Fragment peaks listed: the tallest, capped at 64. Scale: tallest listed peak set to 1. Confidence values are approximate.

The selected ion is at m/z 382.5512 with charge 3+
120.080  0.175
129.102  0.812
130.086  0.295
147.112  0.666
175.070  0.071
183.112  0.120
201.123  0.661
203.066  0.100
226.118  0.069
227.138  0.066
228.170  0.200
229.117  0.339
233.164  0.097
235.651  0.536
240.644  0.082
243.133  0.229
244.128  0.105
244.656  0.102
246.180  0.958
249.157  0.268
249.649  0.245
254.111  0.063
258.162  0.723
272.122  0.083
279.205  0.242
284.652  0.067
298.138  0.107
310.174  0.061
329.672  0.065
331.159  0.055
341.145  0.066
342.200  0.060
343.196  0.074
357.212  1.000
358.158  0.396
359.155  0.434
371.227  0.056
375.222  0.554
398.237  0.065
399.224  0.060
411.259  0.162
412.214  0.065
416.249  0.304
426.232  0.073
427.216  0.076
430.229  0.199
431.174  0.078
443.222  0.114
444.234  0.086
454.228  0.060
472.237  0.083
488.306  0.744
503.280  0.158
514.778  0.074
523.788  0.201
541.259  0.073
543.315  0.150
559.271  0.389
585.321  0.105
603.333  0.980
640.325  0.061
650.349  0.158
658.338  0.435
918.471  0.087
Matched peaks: 147.112 is y1; 246.180 is y2; 375.222 is y3; 488.306 is y4; 244.656 is y4^2; 603.333 is y5; 918.471 is y8; 523.788 is y9^2; 228.170 is b2; 343.196 is b3; 430.229 is b4; 543.315 is b5; 658.338 is b6; 329.672 is b6^2; 129.102 is y1-H2O; 130.086 is y1-NH3; 357.212 is y3-H2O; 235.651 is y4-H2O^2; 585.321 is y5-H2O; 514.778 is y9-H2O^2; 412.214 is b4-H2O; 640.325 is b6-H2O; 175.070 is DS-CO internal; 183.112 is SL-H2O internal; 201.123 is SL internal; 203.066 is DS internal; 229.117 is LD internal; 243.133 is IE internal; 244.128 is KD internal; 331.159 is KDS internal; 342.200 is LDI internal; 358.158 is DIE internal; 431.174 is DSLD internal
Peptide call: VKDSLDIEVK (99%)
Modifications: none | Elemental formula: C50H88N12O18 | Precursor mass error: -1.9 ppm | Share of listed intensity explained: 69% | Precursor neutral mass: 1144.632 Da | Order taken from the database: none

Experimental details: Sample species: Homo sapiens. These are HCD spectra.